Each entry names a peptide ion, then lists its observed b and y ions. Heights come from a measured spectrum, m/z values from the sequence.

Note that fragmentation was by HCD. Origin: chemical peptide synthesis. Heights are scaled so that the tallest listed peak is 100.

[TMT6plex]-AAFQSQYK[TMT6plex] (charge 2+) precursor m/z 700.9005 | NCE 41
301.207	95	b1+
372.244	100	b2+
376.276	77	y1+
519.313	60	b3+
539.339	60	y2+
647.371	63	b4+
667.398	12	y3+
734.403	34	b5+
754.430	61	y4+
862.462	35	b6+
882.488	12	y5+
1029.557	12	y6+
1100.594	23	y7+

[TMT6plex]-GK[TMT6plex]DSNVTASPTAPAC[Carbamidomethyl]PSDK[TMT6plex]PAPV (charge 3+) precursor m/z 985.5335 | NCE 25
215.139	6	y2+
380.242	9	b3++
383.229	3	y4+
520.303	6	y8++
530.314	4	b6++
580.837	6	b7++
600.318	7	y9++
616.356	14	b8++
659.872	52	b9++
684.363	34	y11++
708.398	2	b10++
719.882	10	y12++
740.487	14	y5+
758.922	19	b11++
794.441	100	b12++
818.932	31	y14++
842.967	3	b13++
862.448	7	y15++
878.486	12	b14++
942.546	1	y7+
958.501	28	b15++
1039.599	25	y8+
1059.620	2	b6+
1108.057	10	b18++
1160.668	2	b7+
1199.629	6	y9+
1231.705	5	b8+
1270.666	3	y10+
1286.686	6	b19++
1318.737	13	b9+
1367.719	40	y11+
1370.731	2	b21++
1438.756	3	y12+
1516.837	2	b11+
1539.804	2	y13+
1587.874	7	b12+
1636.857	4	y14+

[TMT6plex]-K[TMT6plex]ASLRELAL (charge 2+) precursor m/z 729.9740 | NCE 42
132.102	21	y1+
203.139	25	y2+
429.794	38	b4++
507.845	100	b5++
572.366	88	b6++
587.428	67	b1+
601.367	29	y5+
628.908	54	b7++
658.465	21	b2+
664.427	58	b8++
714.451	21	y6+
745.497	17	b3+
801.483	21	y7+
858.581	17	b4+
872.520	46	y8+
1143.725	12	b6+

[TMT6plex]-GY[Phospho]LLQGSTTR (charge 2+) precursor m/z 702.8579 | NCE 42
175.119	100	y1+
276.167	23	y2+
287.192	34	b1+
377.214	11	y3+
464.246	10	y4+
521.268	38	y5+
530.221	52	b2+
643.305	91	b3+
649.326	22	y6+
756.389	65	b4+
762.410	16	y7+
875.495	12	y8+
884.448	28	b5+
941.469	12	b6+
1028.502	4	b7+

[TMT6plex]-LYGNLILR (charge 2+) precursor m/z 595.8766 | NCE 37
175.119	64	y1+
288.203	6	y2+
343.254	27	b1+
401.287	3	y3+
506.318	11	b2+
514.371	3	y4+
563.339	9	b3+
628.414	2	y5+
677.382	86	b4+
685.436	20	y6+
790.466	100	b5+
848.499	63	y7+
903.550	51	b6+
1016.634	21	b7+

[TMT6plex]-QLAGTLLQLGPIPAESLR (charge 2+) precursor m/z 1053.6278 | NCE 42
175.119	29	y1+
288.203	6	y2+
358.229	100	b1+
375.235	22	y3+
470.267	4	y9++
471.313	35	b2+
504.278	3	y4+
542.350	19	b3+
575.315	2	y5+
599.371	14	b4+
672.367	13	y6+
700.419	21	b5+
813.503	15	b6+
882.504	5	y8+
926.587	9	b7+
939.526	11	y9+
1052.610	6	y10+
1054.646	7	b8+
1167.730	1	b9+
1180.668	3	y11+
1224.751	2	b10+
1293.753	4	y12+
1406.837	2	y13+
1564.906	2	y15+
1635.943	2	y16+

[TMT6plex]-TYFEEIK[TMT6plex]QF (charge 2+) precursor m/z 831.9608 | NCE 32
294.145	2	y2+
331.218	46	b1+
494.281	40	b2+
641.350	27	b3+
651.403	60	y3+
685.392	100	b7++
749.421	98	b8++
764.487	39	y4+
770.392	42	b4+
893.529	34	y5+
899.435	73	b5+
1012.519	44	b6+
1022.572	34	y6+
1169.640	37	y7+
1332.704	39	y8+
1369.777	2	b7+

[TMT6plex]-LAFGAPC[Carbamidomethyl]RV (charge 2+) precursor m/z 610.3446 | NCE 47
274.187	10	y2+
343.254	80	b1+
414.291	71	b2+
434.218	2	y3+
531.271	14	y4+
602.308	4	y5+
618.381	100	b4+
659.329	10	y6+
689.418	49	b5+
806.398	6	y7+
877.435	11	y8+